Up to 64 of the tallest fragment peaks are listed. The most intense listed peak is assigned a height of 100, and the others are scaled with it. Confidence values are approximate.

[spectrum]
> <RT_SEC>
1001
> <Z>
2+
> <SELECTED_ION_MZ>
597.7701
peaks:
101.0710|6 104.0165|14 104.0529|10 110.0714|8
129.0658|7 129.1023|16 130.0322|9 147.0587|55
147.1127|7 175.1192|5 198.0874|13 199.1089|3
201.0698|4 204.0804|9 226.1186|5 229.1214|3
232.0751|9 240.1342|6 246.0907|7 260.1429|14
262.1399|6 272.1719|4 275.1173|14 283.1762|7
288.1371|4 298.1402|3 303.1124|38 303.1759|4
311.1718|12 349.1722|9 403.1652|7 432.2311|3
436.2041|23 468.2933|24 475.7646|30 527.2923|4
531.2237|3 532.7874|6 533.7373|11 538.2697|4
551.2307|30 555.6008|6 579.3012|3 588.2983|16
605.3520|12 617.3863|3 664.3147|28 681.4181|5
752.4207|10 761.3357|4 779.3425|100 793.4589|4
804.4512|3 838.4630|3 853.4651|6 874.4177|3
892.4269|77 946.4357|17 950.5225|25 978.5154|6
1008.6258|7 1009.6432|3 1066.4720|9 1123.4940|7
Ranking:
- AGC[Propionamide]LDIDSSDK, probability 90%
Share of listed intensity explained: 54% | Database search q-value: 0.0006 | Protein's organism: Akkermansia muciniphila
Ion assignments:
ion	m/z
y1	147.1127
y2	262.1399
y3	349.1722
y4	436.2041
y5	551.2307
y6	664.3147
y7	779.3425
y8	892.4269
y9	1066.4720
y9++	533.7373
y10	1123.4940
b2	129.0658
b3	303.1124
b5	531.2237
y1-H2O	129.1023
y7-H2O	761.3357
y8-H2O	874.4177
a2	101.0710
a3	275.1173
internal-GC[Propionamide]-CO	204.0804
internal-GC[Propionamide]	232.0751
internal-C[Propionamide]L-CO	260.1429
internal-C[Propionamide]L	288.1371
internal-C[Propionamide]LD	403.1652

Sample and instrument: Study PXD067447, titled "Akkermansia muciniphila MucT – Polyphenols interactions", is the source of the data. Sampled organism(s): Akkermansia muciniphila ATCC BAA-835. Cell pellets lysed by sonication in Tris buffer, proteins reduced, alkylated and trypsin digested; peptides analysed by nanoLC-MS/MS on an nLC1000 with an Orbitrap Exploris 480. Sample conditions: strain: MucT (ATCC BAA-835); material: cells; medium: basal medium; treatment: vehicle control; time: 12 h. Digestion was done with trypsin. MS2 spectra: HCD, acquired on Orbitrap Exploris 480.